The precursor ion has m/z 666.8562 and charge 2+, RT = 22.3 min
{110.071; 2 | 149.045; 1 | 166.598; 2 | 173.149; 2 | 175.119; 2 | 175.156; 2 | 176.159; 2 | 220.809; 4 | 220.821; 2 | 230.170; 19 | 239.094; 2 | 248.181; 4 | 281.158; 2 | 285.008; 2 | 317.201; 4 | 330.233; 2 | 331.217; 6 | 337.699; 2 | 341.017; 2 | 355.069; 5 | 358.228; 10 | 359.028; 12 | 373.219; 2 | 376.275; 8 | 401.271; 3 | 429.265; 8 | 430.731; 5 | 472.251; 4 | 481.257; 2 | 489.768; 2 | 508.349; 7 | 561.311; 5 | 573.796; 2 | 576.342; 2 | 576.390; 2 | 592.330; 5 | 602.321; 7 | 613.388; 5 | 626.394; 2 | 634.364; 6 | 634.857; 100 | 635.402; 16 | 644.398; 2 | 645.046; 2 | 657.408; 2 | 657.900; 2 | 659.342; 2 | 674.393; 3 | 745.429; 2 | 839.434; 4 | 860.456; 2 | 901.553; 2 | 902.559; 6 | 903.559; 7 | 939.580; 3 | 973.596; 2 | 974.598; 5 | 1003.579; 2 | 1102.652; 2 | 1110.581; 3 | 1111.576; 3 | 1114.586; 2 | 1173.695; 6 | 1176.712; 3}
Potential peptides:
  (tmt)-SLGC(cam)M(ox)YK(tmt) 90%
Mods: a TMT 6/10/11-plex tag on the N-terminus, carbamidomethylation on C4, oxidation on M5 and a TMT 6/10/11-plex tag on K7; Elemental formula: C52[13C]8H99N11[15N]2O16S2; Calculated monoisotopic mass: 1331.6983 Da; Error: -0.4 ppm; Matched intensity: 39%; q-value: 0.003; Residues whose order the peaks leave open: L2-Y6
Peak assignments: {"tag ion": 230.170, "b1": 317.201, "y1": 376.275, "precursor-CH4SO++": 634.857, "y5-CH4SO": 839.434}

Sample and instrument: Sample from Oceanidesulfovibrio marinus. The sample: run type: fraction series; strain: CS1; material: cells. The peptides come from proteins digested with trypsin. The measurements used Q Exactive Plus as the mass spectrometer and HCD for fragmentation.